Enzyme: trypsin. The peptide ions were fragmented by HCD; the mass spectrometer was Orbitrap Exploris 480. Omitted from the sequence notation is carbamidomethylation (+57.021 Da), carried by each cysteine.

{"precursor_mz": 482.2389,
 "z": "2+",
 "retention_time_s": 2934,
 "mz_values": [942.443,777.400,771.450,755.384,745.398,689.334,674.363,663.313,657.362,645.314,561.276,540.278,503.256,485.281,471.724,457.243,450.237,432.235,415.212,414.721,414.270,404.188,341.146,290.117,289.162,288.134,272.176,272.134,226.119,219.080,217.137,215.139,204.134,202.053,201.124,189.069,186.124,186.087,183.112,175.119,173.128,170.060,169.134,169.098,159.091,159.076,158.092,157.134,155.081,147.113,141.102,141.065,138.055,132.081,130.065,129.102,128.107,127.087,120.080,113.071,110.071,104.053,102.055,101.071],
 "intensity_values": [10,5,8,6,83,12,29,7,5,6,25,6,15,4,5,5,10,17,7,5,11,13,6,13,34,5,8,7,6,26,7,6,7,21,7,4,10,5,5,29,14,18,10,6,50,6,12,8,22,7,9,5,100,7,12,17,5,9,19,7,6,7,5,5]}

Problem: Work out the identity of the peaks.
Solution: {"immonium E": 102.055, "immonium M": 104.053, "b2-CH4SO": 155.081, "y1-NH3": 158.092, "immonium W": 159.091, "y1": 175.119, "b2": 219.080, "b3-CH4SO": 226.119, "y4-H2O++": 272.134, "b3": 290.117, "y3-NH3": 415.212, "y3": 432.235, "parent-CH4SO++": 450.237, "y4": 561.276, "y5": 674.363, "y6": 745.398}

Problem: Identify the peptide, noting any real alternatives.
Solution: AM[Oxidation]ALEWAR (confident, 99%)

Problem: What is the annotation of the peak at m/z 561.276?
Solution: m/z 561.276 represents y4, namely the last 4 residues (EWAR), charge 1+.

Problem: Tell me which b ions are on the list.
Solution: b2 and b3.

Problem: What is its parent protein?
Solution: Short-chain dehydrogenase/reductase SDR (Rmet_1147, Q1LP93), residues 182 to 189.